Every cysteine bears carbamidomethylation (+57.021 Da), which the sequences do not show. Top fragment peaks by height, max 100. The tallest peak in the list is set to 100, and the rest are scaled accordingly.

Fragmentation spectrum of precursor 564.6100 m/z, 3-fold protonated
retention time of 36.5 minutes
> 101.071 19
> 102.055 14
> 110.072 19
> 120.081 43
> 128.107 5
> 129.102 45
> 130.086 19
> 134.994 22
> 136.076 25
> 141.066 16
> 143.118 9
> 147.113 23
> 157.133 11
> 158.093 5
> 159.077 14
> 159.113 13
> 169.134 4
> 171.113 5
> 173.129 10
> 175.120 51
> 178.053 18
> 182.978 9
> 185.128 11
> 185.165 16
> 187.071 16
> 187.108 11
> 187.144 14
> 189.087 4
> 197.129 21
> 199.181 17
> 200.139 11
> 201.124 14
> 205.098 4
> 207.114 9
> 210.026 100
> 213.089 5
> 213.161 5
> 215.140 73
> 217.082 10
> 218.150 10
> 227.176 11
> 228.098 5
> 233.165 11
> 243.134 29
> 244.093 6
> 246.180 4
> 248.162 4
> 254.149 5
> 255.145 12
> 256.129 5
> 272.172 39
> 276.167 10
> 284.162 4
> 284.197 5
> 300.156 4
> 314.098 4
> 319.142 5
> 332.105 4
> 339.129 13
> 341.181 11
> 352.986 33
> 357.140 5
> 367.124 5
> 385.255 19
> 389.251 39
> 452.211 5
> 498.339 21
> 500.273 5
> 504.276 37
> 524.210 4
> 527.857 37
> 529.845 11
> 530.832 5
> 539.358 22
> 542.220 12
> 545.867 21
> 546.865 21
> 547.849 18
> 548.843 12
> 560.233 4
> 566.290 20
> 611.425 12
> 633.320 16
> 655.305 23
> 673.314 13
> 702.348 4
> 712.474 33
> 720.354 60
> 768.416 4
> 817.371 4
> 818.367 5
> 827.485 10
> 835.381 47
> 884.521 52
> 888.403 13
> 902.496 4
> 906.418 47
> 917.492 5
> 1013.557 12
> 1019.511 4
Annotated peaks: 175.120 is y1 +R | 276.167 is y2 +T | 389.251 is y3 +I | 504.276 is y4 +D | 633.320 is y5 +E | 720.354 is y6 +S | 835.381 is y7 +D | 906.418 is y8 +A | 1019.511 is y9 +L | 187.071 is b2 +AD | 560.233 is b6 | 673.314 is b7 +L | 158.093 is y1-NH3 | 702.348 is y6-H2O | 817.371 is y7-H2O | 818.367 is y7-NH3 | 888.403 is y8-H2O | 542.220 is b6-H2O | 655.305 is b7-H2O | 159.077 is a2 | 300.156 is int. LAD | 101.071 is Q immonium | 102.055 is E immonium
Peptide call: ADQSGTLLADSEDITR, probability 99%
Mass error: +4.2 ppm | Intensity explained: 28% | Taxon: Homo sapiens

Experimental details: Species sampled: Homo sapiens. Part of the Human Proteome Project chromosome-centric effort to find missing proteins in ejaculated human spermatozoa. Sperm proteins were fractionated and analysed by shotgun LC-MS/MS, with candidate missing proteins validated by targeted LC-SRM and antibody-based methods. The sample: material: ejaculated spermatozoa. Enzyme used for proteolysis: trypsin. Fragment ions were generated by HCD.